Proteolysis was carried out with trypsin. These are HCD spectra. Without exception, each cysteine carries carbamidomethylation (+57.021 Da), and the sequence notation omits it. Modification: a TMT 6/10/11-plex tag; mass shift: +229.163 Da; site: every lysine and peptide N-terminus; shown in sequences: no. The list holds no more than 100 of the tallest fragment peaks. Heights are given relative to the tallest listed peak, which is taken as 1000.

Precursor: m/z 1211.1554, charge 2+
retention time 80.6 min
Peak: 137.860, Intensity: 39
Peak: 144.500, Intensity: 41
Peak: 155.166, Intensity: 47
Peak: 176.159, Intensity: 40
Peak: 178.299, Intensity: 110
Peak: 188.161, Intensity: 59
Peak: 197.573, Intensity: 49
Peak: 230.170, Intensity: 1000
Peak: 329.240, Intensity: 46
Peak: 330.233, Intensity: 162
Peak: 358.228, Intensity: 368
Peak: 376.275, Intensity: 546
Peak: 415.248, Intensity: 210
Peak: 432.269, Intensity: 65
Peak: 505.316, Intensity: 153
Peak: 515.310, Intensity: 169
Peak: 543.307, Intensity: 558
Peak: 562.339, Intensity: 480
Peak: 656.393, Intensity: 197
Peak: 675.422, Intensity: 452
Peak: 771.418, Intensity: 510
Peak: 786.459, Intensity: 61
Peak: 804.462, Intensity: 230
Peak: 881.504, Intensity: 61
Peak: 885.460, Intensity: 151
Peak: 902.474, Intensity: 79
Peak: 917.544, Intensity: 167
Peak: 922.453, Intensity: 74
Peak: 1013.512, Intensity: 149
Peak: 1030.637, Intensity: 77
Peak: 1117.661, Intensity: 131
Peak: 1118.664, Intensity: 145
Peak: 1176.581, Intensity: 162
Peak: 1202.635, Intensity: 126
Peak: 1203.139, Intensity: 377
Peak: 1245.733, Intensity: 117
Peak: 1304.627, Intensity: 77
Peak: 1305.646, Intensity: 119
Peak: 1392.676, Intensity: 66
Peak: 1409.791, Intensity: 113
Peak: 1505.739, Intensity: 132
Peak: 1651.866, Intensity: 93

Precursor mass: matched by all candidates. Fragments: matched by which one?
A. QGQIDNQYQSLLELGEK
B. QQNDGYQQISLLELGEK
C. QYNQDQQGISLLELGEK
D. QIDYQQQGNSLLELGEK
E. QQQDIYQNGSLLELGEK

A, i.e. QGQIDNQYQSLLELGEK. How many b and y ions does each candidate match? 18 for A, 10 for B, 10 for C, 10 for D and 10 for E.

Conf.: 99%
Fragment matches: 376.28 is y1; 505.32 is y2; 562.34 is y3; 675.42 is y4; 804.46 is y5; 917.54 is y6; 1030.64 is y7; 1117.66 is y8; 1245.73 is y9; 358.23 is b1; 415.25 is b2; 543.31 is b3; 656.39 is b4; 771.42 is b5; 885.46 is b6; 1013.51 is b7; 1176.58 is b8; 1304.63 is b9; 786.46 is y5-H2O; 330.23 is a1; 515.31 is a3; 1202.64 is precursor-NH3^2; 230.17 is cleaved tag; 1118.66 is y8 isotope